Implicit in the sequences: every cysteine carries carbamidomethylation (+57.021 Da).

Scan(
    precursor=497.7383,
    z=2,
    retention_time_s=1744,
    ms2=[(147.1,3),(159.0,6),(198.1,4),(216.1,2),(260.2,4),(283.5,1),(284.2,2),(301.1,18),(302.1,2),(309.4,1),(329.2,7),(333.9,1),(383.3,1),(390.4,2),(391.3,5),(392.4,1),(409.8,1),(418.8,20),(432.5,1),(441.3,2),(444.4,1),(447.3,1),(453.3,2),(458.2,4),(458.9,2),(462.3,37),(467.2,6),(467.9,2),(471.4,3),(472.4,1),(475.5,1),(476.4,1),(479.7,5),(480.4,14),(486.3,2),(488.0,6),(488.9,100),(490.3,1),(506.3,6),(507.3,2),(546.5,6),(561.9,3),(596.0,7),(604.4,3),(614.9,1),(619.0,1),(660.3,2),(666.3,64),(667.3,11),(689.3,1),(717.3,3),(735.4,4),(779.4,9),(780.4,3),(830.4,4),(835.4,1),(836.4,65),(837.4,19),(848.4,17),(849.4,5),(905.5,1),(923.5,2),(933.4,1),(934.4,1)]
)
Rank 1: ASGLCDMIK
Probability correct: 99%
Lower-ranked matches: none close
Elemental formula: C40H71N11O14S2 | Intensity explained: 79% | Cleavages seen: 8 of 8 | Precursor neutral mass: 993.462 Da
Fragment assignments: {"488.9": "precursor-H2O 2+", "836.4": "y7", "666.3": "y5", "462.3": "y8 2+", "418.8": "y7 2+", "837.4": "y7 isotope", "848.4": "b8", "667.3": "y5 isotope", "779.4": "y6", "329.2": "b4", "159.0": "b2", "506.3": "y4", "391.3": "y3", "849.4": "b8 isotope", "198.1": "b3-H2O", "735.4": "b7", "830.4": "b8-H2O", "260.2": "y2", "604.4": "b6", "717.3": "b7-H2O", "147.1": "y1", "780.4": "y6 isotope", "923.5": "y8", "216.1": "b3", "507.3": "y4 isotope", "392.4": "y3 isotope"}

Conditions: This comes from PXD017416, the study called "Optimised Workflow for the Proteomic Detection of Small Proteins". Species sampled: Bacillus subtilis subsp. subtilis str. 168. Sample details: strain: 168 trp+; material: cells (intracellular proteins); extract: Lys-C digest; method: LTQ Orbitrap Elite, CID. These are CID spectra. Fragment masses are of low resolution, good to about 0.5 m/z.